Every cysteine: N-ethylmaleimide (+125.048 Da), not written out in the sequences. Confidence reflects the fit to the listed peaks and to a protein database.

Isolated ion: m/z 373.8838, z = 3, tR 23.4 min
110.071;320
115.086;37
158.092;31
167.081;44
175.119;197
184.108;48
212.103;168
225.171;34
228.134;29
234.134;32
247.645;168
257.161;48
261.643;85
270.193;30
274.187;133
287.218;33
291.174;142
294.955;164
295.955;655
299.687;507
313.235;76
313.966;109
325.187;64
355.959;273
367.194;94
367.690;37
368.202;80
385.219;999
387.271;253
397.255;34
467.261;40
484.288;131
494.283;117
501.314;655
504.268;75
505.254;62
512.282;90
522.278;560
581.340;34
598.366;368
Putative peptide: RLDHPNIVR, probability 0.99
Modified residues: none
Formula: C48H82N18O13
Monoisotopic mass: 1118.6309 Da
Precursor mass error: -1.2 ppm
Bonds covered: 7 of 8
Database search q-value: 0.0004
Measured neutral mass: 1118.630 Da
Peak assignments:
| m/z | ion |
|---|---|
| 110.07 | H immonium |
| 158.09 | y1-NH3 |
| 175.12 | y1 |
| 184.11 | b3-H2O++ |
| 212.10 | int PN |
| 228.13 | int NI |
| 257.16 | y2-NH3 |
| 261.64 | b4++ |
| 270.19 | b2 |
| 274.19 | y2 |
| 291.17 | y5-NH3++ |
| 299.69 | y5++ |
| 325.19 | int PNI |
| 367.19 | b6++ |
| 385.22 | b3 |
| 387.27 | y3 |
| 484.29 | y4-NH3 |
| 494.28 | a4 |
| 501.31 | y4 |
| 504.27 | b4-H2O |
| 505.25 | b4-NH3 |
| 522.28 | b4 |
| 581.34 | y5-NH3 |
| 598.37 | y5 |

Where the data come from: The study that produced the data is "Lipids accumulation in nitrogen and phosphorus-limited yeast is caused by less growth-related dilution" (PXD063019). The study covers Yarrowia lipolytica and Rhodotorula toruloides. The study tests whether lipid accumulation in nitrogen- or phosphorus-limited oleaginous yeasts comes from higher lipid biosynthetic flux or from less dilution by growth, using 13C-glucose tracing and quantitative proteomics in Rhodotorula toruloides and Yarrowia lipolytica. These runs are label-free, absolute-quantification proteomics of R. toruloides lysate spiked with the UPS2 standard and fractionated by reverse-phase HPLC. Cryomilled cells lysed in SDS, reduced, NEM-alkylated, methanol-chloroform precipitated, UPS2 spiked, LysC/trypsin digested, medium-pH reverse-phase fractionated into 24 fractions; label-free DDA on nLC-1200 with Orbitrap Fusion Lumos, 90-min gradient. Sample details: strain: IFO0880; material: cells; method: label-free data-dependent acquisition, Orbitrap Fusion Lumos. Digest: trypsin. Fragmentation technique: HCD.